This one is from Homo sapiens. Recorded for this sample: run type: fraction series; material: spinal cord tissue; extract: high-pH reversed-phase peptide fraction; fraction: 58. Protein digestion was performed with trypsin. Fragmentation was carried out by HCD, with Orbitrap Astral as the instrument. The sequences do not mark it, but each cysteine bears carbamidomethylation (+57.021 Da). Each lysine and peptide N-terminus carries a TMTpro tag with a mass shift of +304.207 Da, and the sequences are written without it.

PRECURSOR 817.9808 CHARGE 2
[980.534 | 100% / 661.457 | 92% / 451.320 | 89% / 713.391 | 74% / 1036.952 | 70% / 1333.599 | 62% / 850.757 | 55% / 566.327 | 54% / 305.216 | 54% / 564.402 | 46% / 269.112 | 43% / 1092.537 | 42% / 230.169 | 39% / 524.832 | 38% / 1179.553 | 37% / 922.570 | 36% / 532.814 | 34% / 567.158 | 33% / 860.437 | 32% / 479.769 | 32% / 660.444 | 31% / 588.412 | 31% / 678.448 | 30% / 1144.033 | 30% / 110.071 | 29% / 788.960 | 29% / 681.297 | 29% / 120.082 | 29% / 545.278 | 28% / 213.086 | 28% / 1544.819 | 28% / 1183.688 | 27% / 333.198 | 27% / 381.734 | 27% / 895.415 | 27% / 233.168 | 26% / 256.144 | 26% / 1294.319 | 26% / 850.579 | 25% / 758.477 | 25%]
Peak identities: 451.320 -> y1 +K, 564.402 -> y2 +L, 661.457 -> y3 +P, 922.570 -> y5 +FN, 1183.688 -> y7 +NF, 566.327 -> b2 +FN, 713.391 -> b3 +F, 758.477 -> y4-NH3, 120.082 -> imm F, 305.216 -> tag ion
Shortlist:
1. FNFFNPLK: secure
Modified residues: only the fixed ones | Monoisotopic mass: 1633.9477 Da | Precursor mass error: -0.4 ppm | Matched intensity: 32% | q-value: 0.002 | Source protein: Nucleosome assembly protein 1-like 4 (NAP1L4, Q99733) | Species: Homo sapiens